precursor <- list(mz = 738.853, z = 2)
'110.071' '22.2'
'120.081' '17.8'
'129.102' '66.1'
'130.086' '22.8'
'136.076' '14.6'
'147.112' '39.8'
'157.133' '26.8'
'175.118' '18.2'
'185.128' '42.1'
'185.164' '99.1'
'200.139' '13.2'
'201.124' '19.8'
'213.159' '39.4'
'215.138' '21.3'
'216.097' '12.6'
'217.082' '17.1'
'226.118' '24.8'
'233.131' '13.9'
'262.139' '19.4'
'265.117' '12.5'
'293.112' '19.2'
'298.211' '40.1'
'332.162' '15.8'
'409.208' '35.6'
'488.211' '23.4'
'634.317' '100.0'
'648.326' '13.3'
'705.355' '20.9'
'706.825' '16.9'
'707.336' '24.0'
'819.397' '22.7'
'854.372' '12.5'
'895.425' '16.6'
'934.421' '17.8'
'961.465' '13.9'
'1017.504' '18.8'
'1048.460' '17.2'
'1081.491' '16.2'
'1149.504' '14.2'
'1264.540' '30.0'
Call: VLDTNDNAPQFDK (99%)
Mods: none; Theoretical neutral mass: 1475.6892 Da; Matched intensity: 61%; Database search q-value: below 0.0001
Assigned peaks: 147.11: y1 +K, 262.14: y2 +D, 409.21: y3 +F, 634.32: y5 +PQ, 705.36: y6 +A, 819.40: y7 +N, 934.42: y8 +D, 1048.46: y9 +N, 1149.50: y10 +T, 1264.54: y11 +D, 213.16: b2 +VL, 129.10: y1-H2O, 130.09: y1-NH3, 185.16: a2, 216.10: internal-TN, 217.08: internal-DT, 226.12: internal-PQ, 488.21: internal-PQFD, 120.08: imm(F)

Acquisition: Sample origin: Danio rerio. Experimental condition: material: whole brain homogenate. Digested with trypsin. Which instrument? Q Exactive.